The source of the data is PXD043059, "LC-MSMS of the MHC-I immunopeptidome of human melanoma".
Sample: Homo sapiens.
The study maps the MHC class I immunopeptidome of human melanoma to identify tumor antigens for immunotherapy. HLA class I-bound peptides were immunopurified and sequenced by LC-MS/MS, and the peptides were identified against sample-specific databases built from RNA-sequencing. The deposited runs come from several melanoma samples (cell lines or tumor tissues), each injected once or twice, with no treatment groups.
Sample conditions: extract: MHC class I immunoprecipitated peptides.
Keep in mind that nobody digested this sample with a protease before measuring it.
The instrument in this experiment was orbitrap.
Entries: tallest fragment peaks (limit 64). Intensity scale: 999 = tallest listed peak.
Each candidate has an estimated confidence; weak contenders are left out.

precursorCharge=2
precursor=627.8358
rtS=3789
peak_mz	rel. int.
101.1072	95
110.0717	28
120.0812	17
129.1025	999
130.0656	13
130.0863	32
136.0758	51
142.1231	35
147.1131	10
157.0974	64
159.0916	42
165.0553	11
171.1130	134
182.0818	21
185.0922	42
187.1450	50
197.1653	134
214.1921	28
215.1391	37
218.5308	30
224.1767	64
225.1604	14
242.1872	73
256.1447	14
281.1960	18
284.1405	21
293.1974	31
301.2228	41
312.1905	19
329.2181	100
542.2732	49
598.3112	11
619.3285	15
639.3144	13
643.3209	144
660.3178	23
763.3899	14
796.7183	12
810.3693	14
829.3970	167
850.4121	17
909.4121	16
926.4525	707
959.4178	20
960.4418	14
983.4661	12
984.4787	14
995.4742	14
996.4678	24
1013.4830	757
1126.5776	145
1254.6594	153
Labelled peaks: y8 (1013.4830); y7 (926.4525); y6 (829.3970); precursor (1254.6594); y9 (1126.5776); y5 (643.3209); b3 (329.2181); a1 (101.1072); b2 (242.1872); b2-H2O (224.1767); internal-SP-CO (157.0974); Imm-Y (136.0758); y4 (542.2732); internal-SP (185.0922); Imm-W (159.0916); a3 (301.2228); a2 (214.1921); y8-NH3 (996.4678); y1 (182.0818); internal-PW (284.1405); b3-NH3 (312.1905); Imm-F (120.0812); precursor-NH3 2+ (619.3285); internal-PW-CO (256.1447); b2-NH3 (225.1604); y8-H2O (995.4742); internal-PWTGR (598.3112)
Candidate: KISPWTGRFY (99%)
Modifications: none; Error: +1.1 ppm; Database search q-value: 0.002; Protein match: Dolichyl-diphosphooligosaccharide--protein glycosyltransferase subunit STT3A (STT3A, P46977); Location: 322-331; Observed mass: 1253.657 Da; Residues whose order the peaks leave open: G7-F9